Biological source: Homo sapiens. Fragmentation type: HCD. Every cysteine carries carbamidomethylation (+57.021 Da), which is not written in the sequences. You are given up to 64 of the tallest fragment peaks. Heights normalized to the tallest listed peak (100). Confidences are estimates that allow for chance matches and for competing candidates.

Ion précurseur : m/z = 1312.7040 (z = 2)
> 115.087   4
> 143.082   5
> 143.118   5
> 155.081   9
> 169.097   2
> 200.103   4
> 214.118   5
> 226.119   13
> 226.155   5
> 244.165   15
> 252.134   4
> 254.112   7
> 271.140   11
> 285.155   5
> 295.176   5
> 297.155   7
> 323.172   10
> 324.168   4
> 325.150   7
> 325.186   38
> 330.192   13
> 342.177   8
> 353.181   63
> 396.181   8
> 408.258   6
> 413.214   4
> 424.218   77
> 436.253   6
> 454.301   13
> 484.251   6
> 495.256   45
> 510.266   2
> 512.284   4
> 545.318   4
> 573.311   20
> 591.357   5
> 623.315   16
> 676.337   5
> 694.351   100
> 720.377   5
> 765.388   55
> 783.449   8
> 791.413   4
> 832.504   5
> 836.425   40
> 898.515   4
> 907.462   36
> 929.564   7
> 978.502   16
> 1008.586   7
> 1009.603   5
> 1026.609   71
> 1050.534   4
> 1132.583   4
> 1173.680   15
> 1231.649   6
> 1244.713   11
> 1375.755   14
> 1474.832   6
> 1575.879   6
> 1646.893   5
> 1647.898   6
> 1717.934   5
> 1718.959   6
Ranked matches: {"[Gln->pyro-Glu]-QAAVAAQAAAAAATVMAFPPGALHPLPK": "very high, 99%"}
Modifications: cyclisation to pyroglutamate on the N-terminus; Chemical formula: C120H190N32O32S; Theoretical neutral mass: 2623.3945 Da; Mass error: -0.4 ppm; Matched intensity: 87%; Bonds covered: 21 of 27; From protein: Muscleblind-like protein 2 (MBNL2, Q5VZF2); Protein positions: 253-280; Protein's organism: Homo sapiens
Fragment assignments:
mz,ion
115.087,int AA-28
143.082,int AA
155.081,a2
200.103,int AQ
214.118,int AAA
226.119,a3
226.155,y2-18
244.165,y2
252.134,int PPG
254.112,b3
271.140,int AAQ
285.155,int AAAA
323.172,int PPGA
325.186,a4
342.177,int AAQA
353.181,b4
424.218,b5
436.253,int PPGAL
454.301,y4
495.256,b6
573.311,int PPGALH
591.357,y5
623.315,b7
676.337,b8-18
694.351,b8
765.388,b9
832.504,y8
836.425,b10
907.462,b11
929.564,y9
978.502,b12
1026.609,y10
1132.583,b14-18
1173.680,y11
1231.649,b15-18
1244.713,y12
1375.755,y13
1474.832,y14
1575.879,y15
1646.893,y16
1647.898,y16 13C
1717.934,y17